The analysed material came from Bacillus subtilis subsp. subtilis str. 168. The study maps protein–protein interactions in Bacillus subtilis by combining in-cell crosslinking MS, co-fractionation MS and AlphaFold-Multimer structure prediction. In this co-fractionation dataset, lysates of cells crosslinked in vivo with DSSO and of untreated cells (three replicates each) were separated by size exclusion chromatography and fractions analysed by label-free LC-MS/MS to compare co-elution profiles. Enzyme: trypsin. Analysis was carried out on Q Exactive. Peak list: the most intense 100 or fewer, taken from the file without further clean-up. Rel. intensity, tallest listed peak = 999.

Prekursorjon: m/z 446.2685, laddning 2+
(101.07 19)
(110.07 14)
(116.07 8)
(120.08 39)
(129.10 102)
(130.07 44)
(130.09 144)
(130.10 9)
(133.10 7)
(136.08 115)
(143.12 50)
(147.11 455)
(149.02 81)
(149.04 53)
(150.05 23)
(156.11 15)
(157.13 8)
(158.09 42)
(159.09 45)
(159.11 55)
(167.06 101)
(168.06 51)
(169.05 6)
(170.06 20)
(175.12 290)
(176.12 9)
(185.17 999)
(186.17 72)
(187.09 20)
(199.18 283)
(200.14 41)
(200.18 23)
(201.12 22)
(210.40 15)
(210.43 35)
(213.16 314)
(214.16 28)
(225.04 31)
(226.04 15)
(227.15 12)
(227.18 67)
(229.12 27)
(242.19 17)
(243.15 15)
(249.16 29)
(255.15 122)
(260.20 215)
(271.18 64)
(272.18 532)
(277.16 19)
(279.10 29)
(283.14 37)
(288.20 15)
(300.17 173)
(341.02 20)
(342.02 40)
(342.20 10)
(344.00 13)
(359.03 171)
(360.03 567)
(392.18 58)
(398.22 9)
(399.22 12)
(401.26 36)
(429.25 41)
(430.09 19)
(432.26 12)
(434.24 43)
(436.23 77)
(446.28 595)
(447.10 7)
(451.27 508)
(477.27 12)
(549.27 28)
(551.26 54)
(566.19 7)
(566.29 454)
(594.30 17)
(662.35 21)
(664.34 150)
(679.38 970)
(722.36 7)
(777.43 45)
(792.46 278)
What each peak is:
175.12,y1 +R
288.20,y2 +L
451.27,y3 +Y
566.29,y4 +D
679.38,y5 +I
792.46,y6 +L
213.16,b2 +VL
158.09,y1-NH3
271.18,y2-NH3
434.24,y3-NH3
549.27,y4-NH3
662.35,y5-NH3
185.17,a2
199.18,internal LI-CO
201.12,internal ID-CO
227.18,internal LI
229.12,internal ID
249.16,internal YL-CO
277.16,internal YL
279.10,internal DY
342.20,internal LID
392.18,internal IDY
136.08,immonium Y
176.12,y1 isotope
186.17,a2 isotope
200.18,internal LI-CO isotope
214.16,b2 isotope
Peptide matches: {"VLIDYLR": 0.99}
Chemical formula: C42H70N10O11 | Calculated monoisotopic mass: 890.5226 Da | Backbone bonds with an ion: 6 of 6 | Species: Bacillus subtilis | Order not shown by the fragments: none